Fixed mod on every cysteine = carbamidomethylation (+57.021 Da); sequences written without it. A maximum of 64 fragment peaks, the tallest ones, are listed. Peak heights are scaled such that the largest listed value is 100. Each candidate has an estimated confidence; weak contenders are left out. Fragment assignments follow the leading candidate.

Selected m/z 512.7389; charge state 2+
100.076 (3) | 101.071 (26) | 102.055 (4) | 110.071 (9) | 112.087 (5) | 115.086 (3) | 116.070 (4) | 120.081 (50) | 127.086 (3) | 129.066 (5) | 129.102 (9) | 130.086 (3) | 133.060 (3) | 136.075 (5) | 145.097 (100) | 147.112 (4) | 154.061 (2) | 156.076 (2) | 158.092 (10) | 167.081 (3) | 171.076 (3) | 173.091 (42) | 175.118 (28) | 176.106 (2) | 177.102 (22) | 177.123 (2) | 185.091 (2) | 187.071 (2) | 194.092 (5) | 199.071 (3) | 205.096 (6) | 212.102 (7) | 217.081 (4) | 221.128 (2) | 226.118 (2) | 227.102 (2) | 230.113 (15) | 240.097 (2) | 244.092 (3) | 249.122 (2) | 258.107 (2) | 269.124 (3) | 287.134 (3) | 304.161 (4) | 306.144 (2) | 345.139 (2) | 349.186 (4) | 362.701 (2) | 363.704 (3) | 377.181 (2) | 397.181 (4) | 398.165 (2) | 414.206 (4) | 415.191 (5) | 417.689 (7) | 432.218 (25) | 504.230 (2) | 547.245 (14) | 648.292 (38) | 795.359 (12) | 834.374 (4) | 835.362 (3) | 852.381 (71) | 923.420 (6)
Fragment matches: 101.071 [Q immonium]; 102.055 [E immonium]; 112.087 [R-NH3 immonium]; 120.081 [F immonium]; 129.066 [internal AG]; 145.097 [a2]; 158.092 [y1-NH3]; 173.091 [b2]; 175.118 [y1]; 177.102 [internal GF-CO]; 199.071 [internal TD-H2O]; 205.096 [internal GF]; 212.102 [b3-H2O]; 217.081 [internal TD]; 221.128 [internal FT-CO]; 230.113 [b3]; 240.097 [internal QE-H2O]; 244.092 [internal DQ]; 249.122 [internal FT]; 258.107 [internal QE]; 287.134 [y2-NH3]; 304.161 [y2]; 306.144 [internal GFT]; 345.139 [internal TDQ]; 349.186 [a4]; 377.181 [b4]; 414.206 [y3-H2O]; 415.191 [y3-NH3]; 417.689 [y7-H2O++]; 432.218 [y3]; 547.245 [y4]; 648.292 [y5]; 795.359 [y6]; 834.374 [y7-H2O]; 835.362 [y7-NH3]; 852.381 [y7]; 923.420 [y8]
Candidates:
  TAGFTDQER, secure, 99%
Error: +1.1 ppm
Cleavages seen: 8 of 8
From protein: exodeoxyribonuclease III (bma-exo-3, A0A0I9N3J3)
Protein positions: 258-266
Taxon: Brugia malayi

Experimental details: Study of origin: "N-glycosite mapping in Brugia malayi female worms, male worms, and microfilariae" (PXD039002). The sample derives from Brugia malayi. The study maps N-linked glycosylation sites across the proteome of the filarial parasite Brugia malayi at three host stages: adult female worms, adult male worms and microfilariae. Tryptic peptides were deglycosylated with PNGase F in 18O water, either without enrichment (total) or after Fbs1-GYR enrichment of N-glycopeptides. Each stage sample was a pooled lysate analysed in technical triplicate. Experimental condition: material: microfilariae; time: microfilariae; treatment: PNGase F deglycosylation in 18O water; extract: total tryptic peptides (no enrichment). Proteins were cut into peptides with trypsin. Fragmentation by HCD; spectra measured on Q Exactive.